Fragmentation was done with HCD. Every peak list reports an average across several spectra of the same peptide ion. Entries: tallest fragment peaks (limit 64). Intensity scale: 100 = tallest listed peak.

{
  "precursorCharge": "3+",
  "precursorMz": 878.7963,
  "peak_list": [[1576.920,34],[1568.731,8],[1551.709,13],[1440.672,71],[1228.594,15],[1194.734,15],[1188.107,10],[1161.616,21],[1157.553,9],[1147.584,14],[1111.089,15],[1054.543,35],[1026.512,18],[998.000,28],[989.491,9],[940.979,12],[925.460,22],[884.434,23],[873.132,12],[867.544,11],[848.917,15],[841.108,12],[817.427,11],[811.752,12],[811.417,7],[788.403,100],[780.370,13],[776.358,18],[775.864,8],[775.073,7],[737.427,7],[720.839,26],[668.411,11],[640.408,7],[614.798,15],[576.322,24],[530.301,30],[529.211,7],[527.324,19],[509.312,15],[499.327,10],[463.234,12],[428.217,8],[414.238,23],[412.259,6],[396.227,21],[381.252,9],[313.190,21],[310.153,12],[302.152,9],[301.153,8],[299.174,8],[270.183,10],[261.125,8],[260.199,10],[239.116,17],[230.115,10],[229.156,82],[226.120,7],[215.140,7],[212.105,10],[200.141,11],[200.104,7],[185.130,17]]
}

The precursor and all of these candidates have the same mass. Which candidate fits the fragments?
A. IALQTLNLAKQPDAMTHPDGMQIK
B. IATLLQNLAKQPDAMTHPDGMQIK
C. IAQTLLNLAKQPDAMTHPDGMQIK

Choose C, IAQTLLNLAKQPDAMTHPDGMQIK. Count of matched b and y ions: 23 for A, 21 for B and 27 for C.

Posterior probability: 99%
Ions assigned: {"185.130": "b2", "200.104": "internal AQ", "200.141": "internal AK", "212.105": "internal QT-H2O", "215.140": "internal TL", "226.120": "internal QP", "230.115": "internal QT", "239.116": "internal TH", "260.199": "y2", "299.174": "internal NLA", "301.153": "internal AQT", "313.190": "b3", "396.227": "b4-H2O", "412.259": "internal LNLA", "414.238": "b4", "463.234": "y8^2+", "499.327": "a5", "509.312": "b5-H2O", "527.324": "b5", "529.211": "internal PDGMQ", "576.322": "y5", "614.798": "y11^2+", "640.408": "b6", "720.839": "y13^2+", "737.427": "b7-NH3", "775.864": "y14-H2O^2+", "776.358": "y14-NH3^2+", "788.403": "y7", "817.427": "y22^3+", "841.108": "y23^3+", "848.917": "y15^2+", "867.544": "b8", "873.132": "prec-NH3^3+", "884.434": "y16^2+", "925.460": "y8", "940.979": "y17^2+", "989.491": "y18-NH3^2+", "998.000": "y18^2+", "1026.512": "y9", "1054.543": "y19^2+", "1111.089": "y20^2+", "1157.553": "y10", "1161.616": "y21^2+", "1188.107": "b22^2+", "1194.734": "b11", "1228.594": "y11", "1440.672": "y13", "1551.709": "y14-NH3", "1568.731": "y14"}